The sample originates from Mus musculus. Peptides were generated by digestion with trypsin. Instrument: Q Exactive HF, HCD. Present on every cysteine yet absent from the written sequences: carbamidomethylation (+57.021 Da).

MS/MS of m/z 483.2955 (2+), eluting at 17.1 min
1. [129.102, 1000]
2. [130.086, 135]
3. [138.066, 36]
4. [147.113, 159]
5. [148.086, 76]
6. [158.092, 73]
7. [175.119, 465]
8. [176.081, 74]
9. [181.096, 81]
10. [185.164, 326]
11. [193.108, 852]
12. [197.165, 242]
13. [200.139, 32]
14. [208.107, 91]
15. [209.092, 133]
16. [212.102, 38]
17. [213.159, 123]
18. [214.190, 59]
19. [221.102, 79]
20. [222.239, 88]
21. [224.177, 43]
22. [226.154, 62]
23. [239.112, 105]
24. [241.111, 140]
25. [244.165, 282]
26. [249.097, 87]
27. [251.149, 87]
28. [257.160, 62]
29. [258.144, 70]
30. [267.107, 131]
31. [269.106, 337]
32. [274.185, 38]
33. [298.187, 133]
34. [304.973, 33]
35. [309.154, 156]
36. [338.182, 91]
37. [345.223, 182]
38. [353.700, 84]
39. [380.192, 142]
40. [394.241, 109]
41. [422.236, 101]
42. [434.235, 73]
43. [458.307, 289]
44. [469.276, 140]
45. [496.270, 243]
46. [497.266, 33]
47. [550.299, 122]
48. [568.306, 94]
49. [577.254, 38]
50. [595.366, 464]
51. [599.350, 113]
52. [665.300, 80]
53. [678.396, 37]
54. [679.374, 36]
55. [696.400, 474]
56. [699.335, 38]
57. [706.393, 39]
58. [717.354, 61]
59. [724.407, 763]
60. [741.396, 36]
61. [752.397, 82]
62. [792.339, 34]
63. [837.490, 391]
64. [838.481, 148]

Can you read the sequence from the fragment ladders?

The precursor appears at m/z 483.2955 with charge 2+; its neutral mass is 964.576 Da.

y series from the C-terminal end, starting value H2O + H+ (19.018):
y1 175.119: +156.101 = R
y2 274.185: +99.066 = V
y3 345.223: +71.038 = A
y4 458.307: +113.084 = L/I
y5 595.366: +137.059 = H
y6 724.407: +129.041 = E
y7 837.490: +113.083 = L/I
Last y ion to whole peptide (MH+): 128.09 = K

For the matched peptide, KIEHLAVR, the calculated mass is 964.582 Da. Telling L from I takes more than these masses.

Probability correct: 0.99
Ions assigned:
  175.119 y1 +R
  274.185 y2 +V
  345.223 y3 +A
  458.307 y4 +L
  595.366 y5 +H
  298.187 y5^2
  724.407 y6 +E
  837.490 y7 +I
  158.092 y1-17
  257.160 y2-17
  706.393 y6-18
  353.700 y6-18^2
  224.177 b2-18
  214.190 a2
  380.192 int(IEH)